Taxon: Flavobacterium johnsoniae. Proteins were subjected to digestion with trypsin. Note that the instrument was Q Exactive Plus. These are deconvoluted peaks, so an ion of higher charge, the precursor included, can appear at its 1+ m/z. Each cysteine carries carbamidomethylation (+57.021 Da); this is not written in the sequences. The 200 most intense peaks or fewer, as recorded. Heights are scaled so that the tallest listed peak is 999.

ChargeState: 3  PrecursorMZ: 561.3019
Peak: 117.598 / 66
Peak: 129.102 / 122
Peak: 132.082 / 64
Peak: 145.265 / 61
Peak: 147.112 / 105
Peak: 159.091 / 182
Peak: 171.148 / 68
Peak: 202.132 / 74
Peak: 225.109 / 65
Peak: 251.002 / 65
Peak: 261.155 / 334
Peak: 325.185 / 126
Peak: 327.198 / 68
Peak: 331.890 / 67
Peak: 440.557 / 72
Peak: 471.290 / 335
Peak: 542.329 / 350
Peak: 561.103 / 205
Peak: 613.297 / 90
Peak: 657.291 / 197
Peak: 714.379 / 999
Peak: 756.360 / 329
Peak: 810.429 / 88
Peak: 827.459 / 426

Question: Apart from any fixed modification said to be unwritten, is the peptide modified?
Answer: Negative.

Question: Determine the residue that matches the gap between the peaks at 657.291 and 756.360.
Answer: The interval measures 99.069 and matches valine (V), residue mass 99.068.

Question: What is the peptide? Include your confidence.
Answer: AGDWGGIVVLGDAPINK
Certainty: near certain, 98%
Close rivals: none found

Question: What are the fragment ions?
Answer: 129.102 (y1-H2O+) | 147.112 (y1+) | 159.091 (imm(W)) | 261.155 (y2+) | 325.185 (internal PIN) | 471.290 (y4+) | 542.329 (y5+) | 657.291 (b7+) | 714.379 (y7+) | 756.360 (b8+) | 810.429 (y8-NH3+) | 827.459 (y8+)

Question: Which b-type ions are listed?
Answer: b7 and b8.